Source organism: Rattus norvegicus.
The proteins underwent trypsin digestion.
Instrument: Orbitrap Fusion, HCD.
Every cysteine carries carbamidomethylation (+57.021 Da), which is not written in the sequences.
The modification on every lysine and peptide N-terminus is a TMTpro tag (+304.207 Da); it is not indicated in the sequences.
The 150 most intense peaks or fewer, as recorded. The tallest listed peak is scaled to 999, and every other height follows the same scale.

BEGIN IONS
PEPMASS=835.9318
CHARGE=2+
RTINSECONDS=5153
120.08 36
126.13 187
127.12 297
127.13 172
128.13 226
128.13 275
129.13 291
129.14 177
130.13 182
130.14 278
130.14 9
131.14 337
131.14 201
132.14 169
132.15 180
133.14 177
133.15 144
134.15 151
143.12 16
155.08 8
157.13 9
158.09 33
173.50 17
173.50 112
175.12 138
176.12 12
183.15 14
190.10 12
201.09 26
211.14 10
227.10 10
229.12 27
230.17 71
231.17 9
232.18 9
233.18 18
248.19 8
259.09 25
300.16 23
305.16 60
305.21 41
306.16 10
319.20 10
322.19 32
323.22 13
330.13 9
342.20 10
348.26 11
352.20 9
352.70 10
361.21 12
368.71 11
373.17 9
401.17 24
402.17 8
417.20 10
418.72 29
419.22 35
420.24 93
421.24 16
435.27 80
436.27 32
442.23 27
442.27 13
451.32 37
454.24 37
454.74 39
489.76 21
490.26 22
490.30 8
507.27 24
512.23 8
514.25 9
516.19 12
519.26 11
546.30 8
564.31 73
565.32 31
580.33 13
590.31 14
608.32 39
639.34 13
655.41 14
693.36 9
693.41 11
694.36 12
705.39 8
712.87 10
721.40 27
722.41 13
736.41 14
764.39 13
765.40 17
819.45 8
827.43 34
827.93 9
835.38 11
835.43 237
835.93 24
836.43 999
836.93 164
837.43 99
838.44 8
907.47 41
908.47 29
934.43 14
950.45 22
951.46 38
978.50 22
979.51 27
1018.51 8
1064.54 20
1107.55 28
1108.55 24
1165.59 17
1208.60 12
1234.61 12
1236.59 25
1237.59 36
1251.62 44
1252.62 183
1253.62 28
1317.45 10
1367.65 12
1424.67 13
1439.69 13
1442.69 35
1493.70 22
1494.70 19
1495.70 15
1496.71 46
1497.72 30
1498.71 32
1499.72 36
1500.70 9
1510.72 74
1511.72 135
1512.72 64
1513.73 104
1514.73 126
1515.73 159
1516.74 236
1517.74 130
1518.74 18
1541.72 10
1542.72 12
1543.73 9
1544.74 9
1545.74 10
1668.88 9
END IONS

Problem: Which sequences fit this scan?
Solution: DSTLDAAEEIFR
Confidence: high, 99%

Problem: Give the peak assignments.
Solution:
120.08	imm(F)
126.13	reporter ion
127.12	reporter ion
127.13	reporter ion
128.13	reporter ion
128.13	reporter ion
129.13	reporter ion
129.14	reporter ion
130.13	reporter ion
130.14	reporter ion
130.14	reporter ion
131.14	reporter ion
131.14	reporter ion
132.14	reporter ion
132.15	reporter ion
133.14	reporter ion
133.15	reporter ion
134.15	reporter ion
158.09	y(1)-NH3
175.12	y(1)
176.12	y(1) iso1
300.16	int(LDA)
305.16	y(2)-NH3
305.21	intact tag
306.16	y(2)-NH3 iso1
322.19	y(2)
330.13	int(AEE)
401.17	int(AAEE)
402.17	int(AAEE) iso1
417.20	int(STLD)
420.24	b(1)
421.24	b(1) iso1
435.27	y(3)
436.27	y(3) iso1
507.27	b(2)
546.30	y(4)-H2O
564.31	y(4)
565.32	y(4) iso1
580.33	a(3)
590.31	b(3)-H2O
608.32	b(3)
693.36	y(5)
693.41	a(4)
721.40	b(4)
722.41	b(4) iso1
764.39	y(6)
827.43	parent-NH3++
827.93	parent-NH3++ iso1
835.93	parent++
907.47	b(6)
908.47	b(6) iso1
950.45	y(8)
978.50	b(7)
979.51	b(7) iso1
1107.55	b(8)
1108.55	b(8) iso1
1208.60	a(9)
1236.59	b(9)
1237.59	b(9) iso1
1251.62	y(11)

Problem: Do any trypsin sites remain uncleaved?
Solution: Zero.

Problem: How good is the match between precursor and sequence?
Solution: Calc. m/z 835.9315, error +0.4 ppm.